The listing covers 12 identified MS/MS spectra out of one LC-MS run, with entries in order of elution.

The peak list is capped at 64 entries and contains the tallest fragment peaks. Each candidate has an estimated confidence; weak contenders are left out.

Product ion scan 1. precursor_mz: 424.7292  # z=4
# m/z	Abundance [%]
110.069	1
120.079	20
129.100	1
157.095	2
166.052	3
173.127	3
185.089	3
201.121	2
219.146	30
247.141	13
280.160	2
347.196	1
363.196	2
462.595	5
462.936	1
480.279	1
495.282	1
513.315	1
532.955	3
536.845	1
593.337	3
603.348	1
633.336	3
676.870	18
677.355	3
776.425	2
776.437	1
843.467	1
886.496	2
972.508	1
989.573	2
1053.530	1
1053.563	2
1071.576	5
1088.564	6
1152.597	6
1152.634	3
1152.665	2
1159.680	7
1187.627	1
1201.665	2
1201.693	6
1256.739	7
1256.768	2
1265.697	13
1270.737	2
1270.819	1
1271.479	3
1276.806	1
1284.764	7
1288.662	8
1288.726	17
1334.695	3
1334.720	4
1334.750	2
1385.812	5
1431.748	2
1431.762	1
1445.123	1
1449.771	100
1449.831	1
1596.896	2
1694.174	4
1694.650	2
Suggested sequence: VFPSIVGRPRHQGVM[Oxidation]
ID confidence: 85%
Next best: none of these [15%]
Precursor mass error: -9.5 ppm
Bond coverage: 8 of 14
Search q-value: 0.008
Peak identities:
110.07	imm. H
120.08	imm. F
129.10	internal-VG-CO
157.10	internal-VG
166.05	y1+
185.09	internal-PS
201.12	y2-CH4SO+
219.15	a2+
247.14	b2+
363.20	y13++++
532.96	y14+++
633.34	y11++
676.87	y12++
1053.53	y9+
1152.60	y10+
1201.69	y11-CH4SO+
1265.70	y11+
1288.73	y12-CH4SO+
1334.72	y12-H2O+
1431.75	y13-H2O+
1431.76	b13+
1449.77	y13+
1596.90	y14+

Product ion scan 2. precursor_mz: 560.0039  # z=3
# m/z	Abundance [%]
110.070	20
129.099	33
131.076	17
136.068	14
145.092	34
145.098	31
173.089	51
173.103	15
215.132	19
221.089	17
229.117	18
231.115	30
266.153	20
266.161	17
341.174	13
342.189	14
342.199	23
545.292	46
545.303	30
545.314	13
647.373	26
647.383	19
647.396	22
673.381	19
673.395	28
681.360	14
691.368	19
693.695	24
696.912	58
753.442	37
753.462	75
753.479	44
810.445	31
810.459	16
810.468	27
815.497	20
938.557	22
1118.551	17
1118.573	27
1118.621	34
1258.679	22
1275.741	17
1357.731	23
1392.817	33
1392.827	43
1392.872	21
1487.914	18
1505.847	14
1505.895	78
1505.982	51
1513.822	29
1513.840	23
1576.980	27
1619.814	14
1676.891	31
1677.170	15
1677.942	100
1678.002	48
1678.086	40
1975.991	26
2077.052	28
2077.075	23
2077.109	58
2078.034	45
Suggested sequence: TALVELLKHKPKATE
ID confidence: 99%
Precursor mass error: +4.4 ppm
Bond coverage: 8 of 14
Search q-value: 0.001
Peak identities:
110.07	imm. H
145.10	a2+
173.09	b2+
342.20	internal-LVE
545.29	y5+
647.38	y11++
673.38	y6+
696.91	y12++
753.46	y13++
810.45	y7+
938.56	y8+
1275.74	y11-H2O+
1392.82	y12+
1487.91	y13-H2O+
1505.90	y13+
1576.98	y14+
1678.00	precursor+

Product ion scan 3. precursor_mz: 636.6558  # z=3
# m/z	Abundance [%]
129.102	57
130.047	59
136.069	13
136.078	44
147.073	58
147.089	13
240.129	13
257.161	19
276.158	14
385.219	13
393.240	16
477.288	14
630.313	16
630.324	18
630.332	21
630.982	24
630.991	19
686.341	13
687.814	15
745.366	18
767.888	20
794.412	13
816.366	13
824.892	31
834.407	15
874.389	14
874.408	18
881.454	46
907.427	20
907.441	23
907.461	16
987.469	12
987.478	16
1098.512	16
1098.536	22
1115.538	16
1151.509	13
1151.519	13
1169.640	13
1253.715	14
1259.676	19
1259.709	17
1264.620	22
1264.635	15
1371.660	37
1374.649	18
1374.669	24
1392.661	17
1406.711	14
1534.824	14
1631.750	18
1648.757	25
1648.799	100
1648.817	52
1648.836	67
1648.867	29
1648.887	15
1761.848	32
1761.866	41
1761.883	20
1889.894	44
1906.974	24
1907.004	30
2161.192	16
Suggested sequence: AGKQLEDGRTLSDYNIQ
ID confidence: 90%
Precursor mass error: +3.7 ppm
Bond coverage: 7 of 16
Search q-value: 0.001
Peak identities:
130.05	y1-NH3+
136.08	imm. Y
147.07	y1+
240.13	b3-NH3+
257.16	b3+
385.22	b4+
630.98	precursor-NH3+++
686.34	b13++
767.89	b14++
816.37	b15-NH3++
824.89	b15++
834.41	y7-H2O+
881.45	b16++
1169.64	b11+
1264.62	y11-NH3+
1371.66	b13+
1392.66	y12-H2O+
1631.75	b15-NH3+
1648.80	b15+
1761.88	b16+

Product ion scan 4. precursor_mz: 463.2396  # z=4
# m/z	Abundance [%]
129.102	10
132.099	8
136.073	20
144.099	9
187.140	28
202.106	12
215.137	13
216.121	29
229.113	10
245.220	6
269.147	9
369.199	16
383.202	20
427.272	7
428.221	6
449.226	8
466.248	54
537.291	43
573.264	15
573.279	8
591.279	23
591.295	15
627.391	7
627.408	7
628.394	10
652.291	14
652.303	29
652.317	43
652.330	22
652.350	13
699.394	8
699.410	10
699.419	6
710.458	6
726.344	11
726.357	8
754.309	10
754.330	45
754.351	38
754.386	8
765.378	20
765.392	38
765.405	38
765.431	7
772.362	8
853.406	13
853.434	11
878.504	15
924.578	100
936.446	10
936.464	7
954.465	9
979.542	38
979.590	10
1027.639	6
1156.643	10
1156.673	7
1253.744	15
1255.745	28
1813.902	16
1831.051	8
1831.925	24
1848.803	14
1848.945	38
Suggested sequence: ETSKYYVTIIDAPGHR
ID confidence: 99%
Precursor mass error: -4.2 ppm
Bond coverage: 8 of 15
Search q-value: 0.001
Peak identities:
136.07	imm. Y
269.15	y5++
369.20	y3+
383.20	y7++
428.22	b4-H2O+
449.23	y4-NH3+
466.25	y4+
537.29	y5+
591.28	b5-H2O+
591.30	b10-NH3++
652.32	y6+
754.35	b6-H2O+
765.41	y7+
772.36	b6+
853.41	b7-H2O+
878.50	y8+
954.47	b8-H2O+
979.54	y9+

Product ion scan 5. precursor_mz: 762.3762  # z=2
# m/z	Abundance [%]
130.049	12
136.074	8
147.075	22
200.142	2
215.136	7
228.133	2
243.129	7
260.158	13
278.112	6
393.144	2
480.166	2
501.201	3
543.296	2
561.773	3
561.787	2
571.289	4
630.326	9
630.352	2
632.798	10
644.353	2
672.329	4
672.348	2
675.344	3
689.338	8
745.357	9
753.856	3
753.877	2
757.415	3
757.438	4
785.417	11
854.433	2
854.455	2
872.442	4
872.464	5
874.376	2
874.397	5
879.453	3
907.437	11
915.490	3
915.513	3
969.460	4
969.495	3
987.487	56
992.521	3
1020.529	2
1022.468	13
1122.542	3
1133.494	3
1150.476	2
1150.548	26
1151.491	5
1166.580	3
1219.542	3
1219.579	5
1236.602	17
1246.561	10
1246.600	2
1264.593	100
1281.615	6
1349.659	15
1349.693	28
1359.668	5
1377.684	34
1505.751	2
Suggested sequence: LEDGRTLSDYNIQ
ID confidence: 99%
Precursor mass error: +7.5 ppm
Bond coverage: 10 of 12
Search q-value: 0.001
Peak identities:
130.05	y1-NH3+
136.07	imm. Y
147.08	y1+
200.14	internal-NI-CO
215.14	a2+
228.13	internal-NI
243.13	b2+
260.16	y2+
278.11	internal-YN
393.14	internal-DYN
543.30	a5+
571.29	b5+
632.80	b11++
672.33	b6+
689.34	b12++
753.86	precursor-NH3++
757.42	a7+
785.42	b7+
854.43	b8-H2O+
872.44	b8+
969.46	b9-H2O+
987.49	b9+
1122.54	a10+
1133.49	b10-NH3+
1150.55	b10+
1166.58	y10+
1236.60	a11+
1246.56	b11-H2O+
1264.59	b11+
1281.62	y11+
1349.66	a12+
1359.67	b12-H2O+
1377.68	b12+

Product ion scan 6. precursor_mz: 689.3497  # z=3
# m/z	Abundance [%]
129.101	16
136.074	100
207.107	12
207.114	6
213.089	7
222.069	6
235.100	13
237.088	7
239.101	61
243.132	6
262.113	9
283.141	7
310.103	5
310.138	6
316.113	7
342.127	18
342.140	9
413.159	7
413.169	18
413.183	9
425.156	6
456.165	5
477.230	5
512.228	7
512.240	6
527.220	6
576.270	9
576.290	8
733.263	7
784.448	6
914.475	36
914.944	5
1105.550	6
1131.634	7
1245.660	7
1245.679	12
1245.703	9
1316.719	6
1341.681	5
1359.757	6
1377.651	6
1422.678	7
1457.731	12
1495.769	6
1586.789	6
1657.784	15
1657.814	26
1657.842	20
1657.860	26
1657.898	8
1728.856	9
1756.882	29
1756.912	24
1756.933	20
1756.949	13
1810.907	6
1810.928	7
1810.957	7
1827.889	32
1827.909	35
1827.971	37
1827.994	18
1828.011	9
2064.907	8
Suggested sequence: FNGKELNKSINPDEAVAYG
ID confidence: 99%
Precursor mass error: +7.6 ppm
Bond coverage: 10 of 18
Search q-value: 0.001
Peak identities:
136.07	imm. Y
213.09	internal-PD
239.10	y2+
243.13	internal-EL
262.11	b2+
310.14	y3+
316.11	internal-DEA
342.13	internal-PDE
413.17	internal-PDEA
456.17	internal-NPDE
512.23	internal-PDEAV
576.27	b5+
914.48	b17++
1131.63	b10+
1245.66	b11+
1377.65	y13+
1457.73	b13+
1586.79	b14+
1657.81	b15+
1756.88	b16+
1810.91	b17-NH3+
1827.91	b17+

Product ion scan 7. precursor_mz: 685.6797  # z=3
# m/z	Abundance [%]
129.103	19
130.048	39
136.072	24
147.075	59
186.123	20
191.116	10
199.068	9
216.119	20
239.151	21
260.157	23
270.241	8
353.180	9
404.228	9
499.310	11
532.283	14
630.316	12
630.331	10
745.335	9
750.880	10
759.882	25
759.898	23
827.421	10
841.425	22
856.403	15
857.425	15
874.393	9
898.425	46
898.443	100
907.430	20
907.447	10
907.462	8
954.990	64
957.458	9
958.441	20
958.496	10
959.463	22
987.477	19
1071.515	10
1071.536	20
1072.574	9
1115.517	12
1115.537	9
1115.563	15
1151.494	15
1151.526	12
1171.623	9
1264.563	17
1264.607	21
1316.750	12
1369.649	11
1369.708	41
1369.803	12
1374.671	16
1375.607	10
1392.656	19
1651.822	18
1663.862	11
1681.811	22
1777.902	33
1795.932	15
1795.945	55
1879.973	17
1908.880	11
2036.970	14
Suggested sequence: FAGKQLEDGRTLSDYNIQ
ID confidence: 90%
Precursor mass error: +5.0 ppm
Bond coverage: 6 of 17
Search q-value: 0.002
Peak identities:
130.05	y1-NH3+
147.08	y1+
186.12	internal-GK
191.12	a2+
260.16	y2+
404.23	b4+
532.28	b5+
750.88	b14-H2O++
759.88	b14++
841.43	b15++
898.44	b16++
954.99	b17++
1264.56	y11-NH3+
1392.66	y12-H2O+
1651.82	y14+
1663.86	b15-H2O+
1681.81	b15+
1777.90	b16-H2O+
1795.93	b16+
1908.88	b17+

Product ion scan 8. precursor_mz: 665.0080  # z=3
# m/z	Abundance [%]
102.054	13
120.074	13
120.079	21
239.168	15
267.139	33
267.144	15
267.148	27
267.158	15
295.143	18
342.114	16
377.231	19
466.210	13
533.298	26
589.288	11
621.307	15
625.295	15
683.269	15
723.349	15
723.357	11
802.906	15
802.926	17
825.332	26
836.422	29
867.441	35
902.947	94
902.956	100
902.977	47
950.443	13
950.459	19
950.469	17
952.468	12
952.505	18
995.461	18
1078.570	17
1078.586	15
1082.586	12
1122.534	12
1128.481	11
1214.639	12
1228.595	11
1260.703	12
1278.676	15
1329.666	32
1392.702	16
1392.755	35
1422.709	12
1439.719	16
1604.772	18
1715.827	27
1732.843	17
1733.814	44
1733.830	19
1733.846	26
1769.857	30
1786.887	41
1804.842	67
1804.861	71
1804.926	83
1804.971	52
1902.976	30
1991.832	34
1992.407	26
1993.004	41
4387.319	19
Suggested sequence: FFNGKELNKSINPDEAVA
ID confidence: 99%
Precursor mass error: +3.5 ppm
Bond coverage: 12 of 17
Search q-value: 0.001
Peak identities:
102.05	imm. E
120.08	imm. F
267.15	a2+
295.14	b2+
466.21	b4+
723.35	b6+
802.91	b14++
836.42	b7+
867.44	b15++
902.95	b16++
950.47	b8+
952.47	b17++
1078.57	b9+
1260.70	b11-H2O+
1278.68	b11+
1392.70	b12+
1604.77	b14+
1715.83	b15-H2O+
1733.85	b15+
1786.89	b16-H2O+
1804.86	b16+
1993.00	precursor+

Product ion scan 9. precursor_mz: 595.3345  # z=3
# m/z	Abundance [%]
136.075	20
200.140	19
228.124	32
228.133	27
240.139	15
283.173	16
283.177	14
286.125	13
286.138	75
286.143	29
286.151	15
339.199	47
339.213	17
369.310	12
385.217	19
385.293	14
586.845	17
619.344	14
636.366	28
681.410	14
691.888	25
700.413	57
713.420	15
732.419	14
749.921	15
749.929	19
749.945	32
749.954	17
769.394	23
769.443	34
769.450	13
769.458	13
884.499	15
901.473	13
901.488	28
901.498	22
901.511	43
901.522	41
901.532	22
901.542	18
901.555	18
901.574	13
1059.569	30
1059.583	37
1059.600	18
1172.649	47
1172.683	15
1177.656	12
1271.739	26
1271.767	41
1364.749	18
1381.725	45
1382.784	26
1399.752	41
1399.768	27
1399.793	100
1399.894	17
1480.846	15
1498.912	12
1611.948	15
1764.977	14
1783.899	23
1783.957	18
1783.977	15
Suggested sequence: GDLVQVLGTPGKKGTSLN
ID confidence: 90%
Precursor mass error: -1.3 ppm
Bond coverage: 8 of 17
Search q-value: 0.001
Peak identities:
228.13	y2-H2O+
283.18	internal-PGK
286.14	b3+
385.22	b4+
586.85	y12++
619.34	y6+
636.37	y13++
691.89	y14-NH3++
700.41	y14++
749.93	y15++
884.50	y9-NH3+
901.51	y9+
1059.58	y11+
1172.65	y12+
1271.74	y13+
1381.73	y14-H2O+
1382.78	y14-NH3+
1399.79	y14+
1480.85	y15-H2O+
1498.91	y15+
1611.95	y16+
1783.98	precursor+

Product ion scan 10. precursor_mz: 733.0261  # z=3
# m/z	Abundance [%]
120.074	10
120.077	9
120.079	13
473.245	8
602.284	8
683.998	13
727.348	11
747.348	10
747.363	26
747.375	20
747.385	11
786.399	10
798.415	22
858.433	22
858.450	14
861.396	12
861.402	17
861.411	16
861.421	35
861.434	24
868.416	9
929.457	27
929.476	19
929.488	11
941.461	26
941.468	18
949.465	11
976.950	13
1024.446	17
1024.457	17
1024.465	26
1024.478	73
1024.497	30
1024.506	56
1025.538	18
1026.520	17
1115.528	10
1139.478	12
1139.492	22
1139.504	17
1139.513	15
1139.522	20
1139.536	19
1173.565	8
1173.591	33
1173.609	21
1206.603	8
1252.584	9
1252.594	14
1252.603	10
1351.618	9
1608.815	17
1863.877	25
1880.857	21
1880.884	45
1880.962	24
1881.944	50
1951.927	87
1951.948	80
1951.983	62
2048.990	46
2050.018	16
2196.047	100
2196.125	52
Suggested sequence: FPASADRTVIDYNGERTLDG
ID confidence: 99%
Precursor mass error: +5.3 ppm
Bond coverage: 10 of 19
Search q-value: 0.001
Peak identities:
120.08	imm. F
473.25	b9++
684.00	y19+++
727.35	precursor-NH3+++
747.36	y7+
861.40	y8+
941.46	y17++
976.95	y18++
1024.47	y9+
1139.49	y10+
1173.59	b11+
1252.58	y11+
1351.62	y12+
1608.82	y14+
1863.88	y17-H2O+
1881.94	y17+
2050.02	y19+

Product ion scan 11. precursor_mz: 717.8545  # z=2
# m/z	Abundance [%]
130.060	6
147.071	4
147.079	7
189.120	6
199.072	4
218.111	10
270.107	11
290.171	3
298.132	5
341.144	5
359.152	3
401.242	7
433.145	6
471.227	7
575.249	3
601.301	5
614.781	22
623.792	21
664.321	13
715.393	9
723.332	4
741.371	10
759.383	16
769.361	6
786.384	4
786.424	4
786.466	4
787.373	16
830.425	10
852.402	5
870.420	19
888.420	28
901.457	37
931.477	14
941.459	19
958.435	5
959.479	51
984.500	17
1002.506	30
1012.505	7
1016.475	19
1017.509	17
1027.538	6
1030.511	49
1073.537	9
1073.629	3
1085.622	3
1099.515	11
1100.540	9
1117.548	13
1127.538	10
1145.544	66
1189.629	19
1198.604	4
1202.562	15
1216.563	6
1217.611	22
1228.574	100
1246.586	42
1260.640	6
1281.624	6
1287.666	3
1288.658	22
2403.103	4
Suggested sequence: EDLRSWTAADTVA
ID confidence: 98%
Precursor mass error: +11.0 ppm
Bond coverage: 7 of 12
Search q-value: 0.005
Peak identities:
189.12	y2+
290.17	y3+
471.23	b8-H2O++
601.30	b5+
614.78	b11-H2O++
623.79	b11++
664.32	b12-H2O++
759.38	a6+
769.36	b6-H2O+
787.37	b6+
870.42	b7-H2O+
888.42	b7+
931.48	a8+
941.46	b8-H2O+
959.48	b8+
1002.51	a9+
1012.51	b9-H2O+
1030.51	b9+
1117.55	a10+
1127.54	b10-H2O+
1145.54	b10+
1228.57	b11-H2O+
1246.59	b11+
1287.67	y12-H2O+
1288.66	y12-NH3+

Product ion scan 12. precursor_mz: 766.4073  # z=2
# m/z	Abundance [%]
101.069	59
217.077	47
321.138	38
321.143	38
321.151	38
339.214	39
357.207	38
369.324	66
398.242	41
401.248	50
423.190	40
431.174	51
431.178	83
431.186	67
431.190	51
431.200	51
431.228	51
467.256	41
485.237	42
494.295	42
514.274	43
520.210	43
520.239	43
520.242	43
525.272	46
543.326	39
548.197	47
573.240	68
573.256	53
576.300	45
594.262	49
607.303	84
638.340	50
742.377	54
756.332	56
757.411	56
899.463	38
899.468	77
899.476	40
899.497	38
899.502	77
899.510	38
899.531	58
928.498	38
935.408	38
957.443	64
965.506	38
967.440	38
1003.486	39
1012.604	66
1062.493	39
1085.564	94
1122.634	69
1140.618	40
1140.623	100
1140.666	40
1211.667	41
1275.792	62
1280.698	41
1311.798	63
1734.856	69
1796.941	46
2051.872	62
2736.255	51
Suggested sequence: IVGSLSVQDLQASQS
ID confidence: 90%
Precursor mass error: +7.2 ppm
Bond coverage: 6 of 14
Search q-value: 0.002
Peak identities:
101.07	imm. Q
217.08	y2-NH3+
321.14	y3+
339.21	b4-H2O+
357.21	b4+
485.24	internal-QDLQ
520.24	y5+
757.41	precursor-H2O++
899.48	b9+
957.44	y9-H2O+
1012.60	b10+
1062.49	y10+
1122.63	b11-H2O+
1140.62	b11+
1211.67	b12+
1280.70	b13-H2O+

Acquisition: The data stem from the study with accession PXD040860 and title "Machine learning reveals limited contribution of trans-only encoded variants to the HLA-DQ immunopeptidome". Sample source (organism): Homo sapiens. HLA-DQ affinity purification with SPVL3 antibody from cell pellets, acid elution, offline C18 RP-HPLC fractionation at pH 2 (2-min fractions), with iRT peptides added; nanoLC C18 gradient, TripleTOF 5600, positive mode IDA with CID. The sample: run type: fraction series; strain: IHW09060; material: HLA-homozygous B lymphoblastoid cells; medium: RPMI with 15% fetal bovine serum and sodium pyruvate; extract: HLA-DQ-bound peptides (SPVL3 antibody affinity eluate); fraction: RP-HPLC fraction 20. Digestion: none; peptides measured without protease treatment. The instrument in this experiment was TripleTOF 5600.